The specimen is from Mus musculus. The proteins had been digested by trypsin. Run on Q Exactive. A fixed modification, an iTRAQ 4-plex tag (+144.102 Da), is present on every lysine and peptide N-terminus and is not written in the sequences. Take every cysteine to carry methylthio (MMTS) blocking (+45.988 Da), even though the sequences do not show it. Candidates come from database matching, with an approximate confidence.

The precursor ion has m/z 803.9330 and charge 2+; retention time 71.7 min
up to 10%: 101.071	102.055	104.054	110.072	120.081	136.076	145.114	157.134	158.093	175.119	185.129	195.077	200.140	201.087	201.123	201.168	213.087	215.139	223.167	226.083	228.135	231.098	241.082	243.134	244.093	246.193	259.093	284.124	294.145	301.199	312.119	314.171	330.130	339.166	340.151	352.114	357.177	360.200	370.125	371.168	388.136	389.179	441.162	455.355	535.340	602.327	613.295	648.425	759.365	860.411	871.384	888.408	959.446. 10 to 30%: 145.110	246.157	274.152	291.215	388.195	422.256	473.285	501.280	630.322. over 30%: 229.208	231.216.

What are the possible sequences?
ENLEEEAIIMK
Confidence: near certain

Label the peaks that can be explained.
102.06 Imm-E, 104.05 Imm-M, 145.11 tag ion, 246.16 a_1, 274.15 b_1, 291.22 y_1, 312.12 int EEA-H2O, 314.17 int EAI, 330.13 int EEA, 339.17 int NLE-H2O, 357.18 int NLE, 360.20 a_2, 370.13 int EEE-H2O, 371.17 b_2-NH3, 388.14 int EEE, 388.20 b_2, 422.26 y_2, 473.29 a_3, 501.28 b_3, 535.34 y_3, 602.33 a_4, 613.30 b_4-NH3, 630.32 b_4, 648.43 y_4, 759.37 b_5, 860.41 a_6, 871.38 b_6-NH3, 888.41 b_6, 959.45 b_7

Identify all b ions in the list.
b1, b2, b3, b4, b5, b6 and b7.

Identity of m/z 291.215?
At m/z 291.215 the ion is y_1, which denotes the last residue (K), charge 1+.